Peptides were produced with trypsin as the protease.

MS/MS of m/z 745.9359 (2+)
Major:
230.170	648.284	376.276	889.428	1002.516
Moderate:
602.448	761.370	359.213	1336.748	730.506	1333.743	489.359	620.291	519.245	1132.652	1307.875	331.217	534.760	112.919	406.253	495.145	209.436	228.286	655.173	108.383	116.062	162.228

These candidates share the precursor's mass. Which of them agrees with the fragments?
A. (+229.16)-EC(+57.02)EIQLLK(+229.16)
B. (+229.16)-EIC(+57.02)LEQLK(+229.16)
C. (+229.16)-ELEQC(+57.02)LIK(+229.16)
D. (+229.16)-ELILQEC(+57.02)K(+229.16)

A fits best.

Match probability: 99%
Peak identities: 230.170 intact tag | 648.284 b3 | 376.276 y1 | 889.428 b5 | 1002.516 b6 | 602.448 y3 | 761.370 b4 | 359.213 b1 | 730.506 y4 | 489.359 y2 | 620.291 a3 | 519.245 b2 | 1132.652 y7 | 331.217 a1